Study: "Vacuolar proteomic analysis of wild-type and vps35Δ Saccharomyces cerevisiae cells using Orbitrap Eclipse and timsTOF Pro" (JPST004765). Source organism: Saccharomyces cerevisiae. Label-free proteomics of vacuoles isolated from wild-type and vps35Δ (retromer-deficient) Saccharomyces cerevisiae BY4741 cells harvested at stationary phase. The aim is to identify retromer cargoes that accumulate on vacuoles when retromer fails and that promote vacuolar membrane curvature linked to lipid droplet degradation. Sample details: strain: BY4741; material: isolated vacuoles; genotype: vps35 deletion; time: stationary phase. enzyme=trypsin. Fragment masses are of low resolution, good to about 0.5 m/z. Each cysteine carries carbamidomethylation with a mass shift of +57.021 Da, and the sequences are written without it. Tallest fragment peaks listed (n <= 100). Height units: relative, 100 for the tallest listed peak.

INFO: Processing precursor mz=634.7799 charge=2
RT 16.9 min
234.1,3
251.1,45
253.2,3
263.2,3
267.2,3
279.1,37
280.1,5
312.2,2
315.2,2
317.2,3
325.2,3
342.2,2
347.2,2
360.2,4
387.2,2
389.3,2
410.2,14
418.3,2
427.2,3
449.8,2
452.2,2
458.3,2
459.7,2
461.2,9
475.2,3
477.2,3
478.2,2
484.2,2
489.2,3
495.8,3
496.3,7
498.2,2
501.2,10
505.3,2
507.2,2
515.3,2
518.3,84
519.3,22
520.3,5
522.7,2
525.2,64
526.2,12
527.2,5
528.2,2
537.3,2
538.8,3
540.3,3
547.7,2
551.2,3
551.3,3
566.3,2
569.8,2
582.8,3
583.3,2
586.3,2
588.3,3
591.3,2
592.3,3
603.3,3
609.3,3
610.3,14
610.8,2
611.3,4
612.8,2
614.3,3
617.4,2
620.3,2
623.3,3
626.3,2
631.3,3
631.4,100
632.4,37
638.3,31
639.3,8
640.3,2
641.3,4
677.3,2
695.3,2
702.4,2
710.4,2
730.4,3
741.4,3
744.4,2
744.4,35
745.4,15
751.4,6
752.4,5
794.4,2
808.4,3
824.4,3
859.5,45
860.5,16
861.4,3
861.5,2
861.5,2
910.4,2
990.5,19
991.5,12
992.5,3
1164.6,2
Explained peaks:
347.2,y3
461.2,y4
518.3,y5
631.4,y6
744.4,y7
859.5,y8
990.5,y9
279.1,b2
410.2,b3
525.2,b4
638.3,b5
751.4,b6
808.4,b7
501.2,y5-17
614.3,y6-17
507.2,b4-18
620.3,b5-18
251.1,a2
610.3,a5
519.3,y5 iso1
526.2,b4 iso1
632.4,y6 iso1
639.3,b5 iso1
745.4,y7 iso1
860.5,y8 iso1
991.5,y9 iso1
Candidates:
* DYMDIIGNGDR - very high
Modified residues: none
Formula: C52H81N15O20S
Calculated mass: 1267.5503 Da
Bonds covered: 7 of 10
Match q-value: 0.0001
Protein match: Vacuolar basic amino acid transporter VSB1 (VSB1, P53273)
Species: Saccharomyces cerevisiae
Neutral mass: 1267.545 Da